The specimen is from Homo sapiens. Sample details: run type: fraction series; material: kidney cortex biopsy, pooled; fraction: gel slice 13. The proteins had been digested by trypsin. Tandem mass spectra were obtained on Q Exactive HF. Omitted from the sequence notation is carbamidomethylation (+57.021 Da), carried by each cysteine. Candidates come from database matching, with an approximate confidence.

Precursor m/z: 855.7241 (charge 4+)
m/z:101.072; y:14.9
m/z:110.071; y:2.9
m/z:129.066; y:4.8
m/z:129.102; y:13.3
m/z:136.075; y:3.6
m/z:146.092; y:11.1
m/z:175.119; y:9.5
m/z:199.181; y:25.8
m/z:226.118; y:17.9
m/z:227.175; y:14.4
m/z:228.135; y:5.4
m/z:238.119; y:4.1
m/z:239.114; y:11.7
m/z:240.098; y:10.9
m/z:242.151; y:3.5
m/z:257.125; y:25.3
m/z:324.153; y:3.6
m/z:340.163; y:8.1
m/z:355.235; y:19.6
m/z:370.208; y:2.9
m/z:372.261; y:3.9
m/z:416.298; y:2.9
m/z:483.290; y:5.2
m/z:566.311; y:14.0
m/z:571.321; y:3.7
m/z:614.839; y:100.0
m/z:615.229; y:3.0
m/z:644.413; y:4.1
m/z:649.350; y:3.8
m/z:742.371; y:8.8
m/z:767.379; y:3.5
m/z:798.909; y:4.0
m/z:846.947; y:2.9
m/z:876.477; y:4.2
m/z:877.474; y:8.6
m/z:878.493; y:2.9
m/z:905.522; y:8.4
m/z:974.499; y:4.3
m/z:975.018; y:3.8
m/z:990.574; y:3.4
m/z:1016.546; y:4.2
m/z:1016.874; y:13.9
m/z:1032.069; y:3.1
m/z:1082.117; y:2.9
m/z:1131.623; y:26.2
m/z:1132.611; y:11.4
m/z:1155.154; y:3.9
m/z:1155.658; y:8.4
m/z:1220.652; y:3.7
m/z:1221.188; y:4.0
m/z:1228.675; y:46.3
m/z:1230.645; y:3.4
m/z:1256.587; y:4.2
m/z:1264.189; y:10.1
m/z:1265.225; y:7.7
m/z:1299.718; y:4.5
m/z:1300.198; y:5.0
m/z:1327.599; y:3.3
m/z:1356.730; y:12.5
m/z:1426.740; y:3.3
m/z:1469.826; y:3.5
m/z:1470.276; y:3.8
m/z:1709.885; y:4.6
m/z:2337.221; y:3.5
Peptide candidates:
1. LIQQPQNASMFVNRPALGILPPENFVEKLR 90%
Error: +3.7 ppm | Share of listed intensity explained: 67% | Protein match: 4-aminobutyrate aminotransferase, mitochondrial (ABAT, P80404) | Position in protein: 115-144 | Measured neutral mass: 3418.867 Da | Stretches of unproven order: P5-Q6, S9-M10, F11-L20, P22-E23, N24-F25, V26-E27, K28-L29
Fragment assignments: 101.072 (Q immonium); 175.119 (y1); 199.181 (a2); 226.118 (internal-QP); 227.175 (b2); 242.151 (internal-IQ); 257.125 (internal-QQ); 324.153 (internal-PPE); 340.163 (internal-PQN); 355.235 (b3); 370.208 (internal-IQQ); 416.298 (y3); 483.290 (b4); 566.311 (y9^2); 614.839 (y10^2); 644.413 (y5); 905.522 (y7); 974.499 (b18-18^2); 975.018 (b18-17^2); 1016.546 (y8-18); 1131.623 (y9); 1155.154 (y20^2); 1155.658 (y20^2 M+1); 1228.675 (y10); 1264.189 (y22^2); 1299.718 (y23^2); 1356.730 (y24^2)